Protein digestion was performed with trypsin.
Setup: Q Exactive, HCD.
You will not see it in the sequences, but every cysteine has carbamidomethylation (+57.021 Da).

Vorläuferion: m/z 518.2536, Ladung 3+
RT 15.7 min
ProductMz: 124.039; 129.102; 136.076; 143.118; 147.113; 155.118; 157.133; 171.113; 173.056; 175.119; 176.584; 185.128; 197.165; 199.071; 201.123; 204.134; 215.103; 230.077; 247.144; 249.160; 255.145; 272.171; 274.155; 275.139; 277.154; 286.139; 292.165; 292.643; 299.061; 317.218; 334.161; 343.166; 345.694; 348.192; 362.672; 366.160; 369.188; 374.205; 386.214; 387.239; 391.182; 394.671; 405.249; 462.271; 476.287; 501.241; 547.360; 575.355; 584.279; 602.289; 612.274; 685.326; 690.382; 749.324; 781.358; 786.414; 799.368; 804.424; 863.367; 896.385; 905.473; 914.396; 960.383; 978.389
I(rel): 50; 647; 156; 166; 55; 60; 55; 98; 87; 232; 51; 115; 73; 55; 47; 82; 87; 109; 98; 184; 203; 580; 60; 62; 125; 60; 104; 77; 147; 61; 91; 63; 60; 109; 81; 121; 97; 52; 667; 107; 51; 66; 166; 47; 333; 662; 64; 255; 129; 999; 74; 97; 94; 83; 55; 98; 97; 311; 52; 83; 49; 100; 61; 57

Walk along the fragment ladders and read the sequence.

At charge 3+, a precursor m/z of 518.2536 gives a neutral mass of 1551.739 Da.

Take water plus a proton (19.018) as the start and read the y series from the C-terminus:
y1 175.119: +156.101 = R
y2 272.171: +97.052 = P
y3 386.214: +114.043 = N
y4 501.241: +115.027 = D
y5 602.289: +101.048 = T
y6 749.324: +147.035 = M(+15.99)
y ion 863.367: +114.043 = perhaps N, or G + G
y ion 978.389: +115.022 = D
Delta mass, final y ion to intact peptide (MH+): 574.36 = a gap, left open

b series, read from the N-terminus, beginning at a proton (1.007):
b2 292.165: +291.158 = a gap consistent with K + Y
b3 405.249: +113.084 = L/I
b4 476.287: +71.038 = A
b5 575.355: +99.068 = V
b6 690.382: +115.027 = D
b ion 804.424: +114.042 = perhaps N, or G + G

Result: {291.158}LAVD{114.042}M(+15.99)TDNPR, incomplete where a mass is shown. L = Leu or Ile.

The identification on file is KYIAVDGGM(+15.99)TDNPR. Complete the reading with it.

The gap of 291.158 is KY, calculated 291.158.
The gap of 114.042 is GG, calculated 114.043.
The peptide's calculated mass is 1551.735 Da.

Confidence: near certain, 99%
Peak annotations: 175.119 [y1], 272.171 [y2], 386.214 [y3], 501.241 [y4], 602.289 [y5], 749.324 [y6], 863.367 [y8], 978.389 [y9], 292.165 [b2], 405.249 [b3], 476.287 [b4], 575.355 [b5], 690.382 [b6], 345.694 [b6++], 374.205 [b7++], 804.424 [b8], 255.145 [y2-NH3], 369.188 [y3-NH3], 292.643 [y5-H2O++], 685.326 [y6-CH4SO], 366.160 [y6-H2O++], 394.671 [y7-H2O++], 799.368 [y8-CH4SO], 914.396 [y9-CH4SO], 960.383 [y9-H2O], 274.155 [b2-H2O], 275.139 [b2-NH3], 387.239 [b3-H2O], 786.414 [b8-H2O], 547.360 [a5], 143.118 [internal AV-CO], 157.133 [internal IA-CO], 171.113 [internal AV], 173.056 [internal DG], 185.128 [internal IA], 215.103 [internal VD], 230.077 [internal DN], 249.160 [internal YI-CO], 277.154 [internal YI], 286.139 [internal AVD], 348.192 [internal YIA], 136.076 [imm Y]